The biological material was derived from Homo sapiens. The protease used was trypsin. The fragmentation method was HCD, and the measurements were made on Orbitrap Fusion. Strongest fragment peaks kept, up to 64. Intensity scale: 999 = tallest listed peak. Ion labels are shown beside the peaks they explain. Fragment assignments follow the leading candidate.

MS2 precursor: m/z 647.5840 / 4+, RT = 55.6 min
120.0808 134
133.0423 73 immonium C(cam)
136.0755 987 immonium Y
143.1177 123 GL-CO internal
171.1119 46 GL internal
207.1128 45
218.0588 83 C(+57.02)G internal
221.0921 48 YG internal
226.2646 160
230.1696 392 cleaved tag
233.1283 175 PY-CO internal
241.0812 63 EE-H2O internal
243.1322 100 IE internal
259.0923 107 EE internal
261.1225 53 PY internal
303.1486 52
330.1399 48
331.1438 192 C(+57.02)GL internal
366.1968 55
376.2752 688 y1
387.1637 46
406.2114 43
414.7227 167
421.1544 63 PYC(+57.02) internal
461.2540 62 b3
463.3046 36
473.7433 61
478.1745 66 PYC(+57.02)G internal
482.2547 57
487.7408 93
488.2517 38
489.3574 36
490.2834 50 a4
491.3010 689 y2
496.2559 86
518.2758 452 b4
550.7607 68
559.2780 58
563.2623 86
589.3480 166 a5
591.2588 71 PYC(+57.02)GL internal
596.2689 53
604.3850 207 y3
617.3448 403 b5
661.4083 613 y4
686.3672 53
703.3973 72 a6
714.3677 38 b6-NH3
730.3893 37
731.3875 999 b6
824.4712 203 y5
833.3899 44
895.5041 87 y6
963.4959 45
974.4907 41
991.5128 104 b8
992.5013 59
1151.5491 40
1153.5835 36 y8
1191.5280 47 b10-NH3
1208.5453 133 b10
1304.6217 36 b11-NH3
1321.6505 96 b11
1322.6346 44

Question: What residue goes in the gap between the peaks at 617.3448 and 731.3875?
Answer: For a gap of 114.0427, the match is asparagine (N), with residue mass 114.0429.

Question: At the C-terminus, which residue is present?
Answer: That is lysine (K).

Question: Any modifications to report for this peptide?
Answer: Yes. To be listed: a TMT 6/10/11-plex tag on the N-terminus, carbamidomethylation on C9 and a TMT 6/10/11-plex tag on K20.

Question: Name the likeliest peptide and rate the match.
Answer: (+229.16)-SGSGVNPYC(+57.02)GLIEEAYGLDK(+229.16) (confidence 0.99)